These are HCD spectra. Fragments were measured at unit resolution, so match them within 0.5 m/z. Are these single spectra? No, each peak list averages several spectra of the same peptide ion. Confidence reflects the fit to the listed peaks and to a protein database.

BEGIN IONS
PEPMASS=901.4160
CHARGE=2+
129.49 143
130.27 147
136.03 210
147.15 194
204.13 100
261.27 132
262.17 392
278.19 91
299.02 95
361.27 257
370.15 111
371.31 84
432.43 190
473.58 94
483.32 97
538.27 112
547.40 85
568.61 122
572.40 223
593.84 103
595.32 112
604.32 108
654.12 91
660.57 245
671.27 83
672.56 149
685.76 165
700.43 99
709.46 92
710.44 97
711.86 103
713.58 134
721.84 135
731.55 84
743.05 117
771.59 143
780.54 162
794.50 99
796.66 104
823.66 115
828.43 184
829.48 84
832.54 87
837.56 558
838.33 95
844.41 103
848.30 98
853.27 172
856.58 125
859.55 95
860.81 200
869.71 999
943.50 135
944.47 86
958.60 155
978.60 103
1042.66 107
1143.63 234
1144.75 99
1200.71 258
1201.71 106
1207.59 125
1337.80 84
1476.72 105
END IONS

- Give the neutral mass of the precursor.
  The value is 1800.817 Da, the product of (m/z − 1.00728) and 2.

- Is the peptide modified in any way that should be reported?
  Yes. On the peptide: oxidation on M1 and oxidation on M4.

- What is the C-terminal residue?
  Lysine [K].

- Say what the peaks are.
  262.17 y(2)
1200.71 y(11)
361.27 y(3)
1143.63 y(10)
572.40 y(10)++
136.03 Y immonium
147.15 y(1)
432.43 y(4)
780.54 y(7)
771.59 y(14)++
943.50 y(8)
261.27 b(2)
1207.59 b(11)
743.05 y(13)++
595.32 y(5)
1042.66 y(9)
1201.71 y(11) isotope
1144.75 y(10) isotope
859.55 b(8)
709.46 y(6)
944.47 y(8) isotope
1337.80 y(12)

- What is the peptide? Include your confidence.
  M(ox)LGM(ox)HGTVYANYAVDK
Match probability: 99%

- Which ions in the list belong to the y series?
  y1, y2, y3, y4, y5, y6, y7, y8, y9, y10, y11, y12, y13 and y14.